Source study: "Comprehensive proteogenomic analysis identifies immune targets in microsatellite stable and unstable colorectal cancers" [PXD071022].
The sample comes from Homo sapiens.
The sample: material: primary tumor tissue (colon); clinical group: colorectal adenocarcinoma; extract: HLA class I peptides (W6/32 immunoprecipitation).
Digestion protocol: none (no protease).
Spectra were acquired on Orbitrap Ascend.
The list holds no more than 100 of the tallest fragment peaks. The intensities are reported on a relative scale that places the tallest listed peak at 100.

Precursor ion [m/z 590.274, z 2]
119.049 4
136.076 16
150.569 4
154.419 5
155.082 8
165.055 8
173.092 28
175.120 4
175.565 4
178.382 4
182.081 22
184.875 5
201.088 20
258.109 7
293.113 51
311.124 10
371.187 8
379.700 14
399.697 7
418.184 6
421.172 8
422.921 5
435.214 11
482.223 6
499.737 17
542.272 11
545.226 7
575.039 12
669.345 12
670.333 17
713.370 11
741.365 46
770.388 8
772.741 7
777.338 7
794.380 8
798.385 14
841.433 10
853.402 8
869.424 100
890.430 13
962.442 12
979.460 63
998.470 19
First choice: AEGQRQAQEY [0.99]
Chemical formula: C48H74N16O19
Calculated mass: 1178.5316 Da
Intensity explained: 74%
Protein's organism: Homo sapiens
Order taken from the database: A1-E2
Ion assignments: y1 (182.081) | y2 (311.124) | y6 (794.380) | y8 (979.460) | b2 (201.088) | b3 (258.109) | b5 (542.272) | b6 (670.333) | b7 (741.365) | b7++ (371.187) | b8 (869.424) | b8++ (435.214) | b9 (998.470) | b9++ (499.737) | y2-H2O (293.113) | y3-H2O (421.172) | y8-NH3 (962.442) | a2 (173.092) | a7 (713.370) | a8 (841.433) | imm. Y (136.076)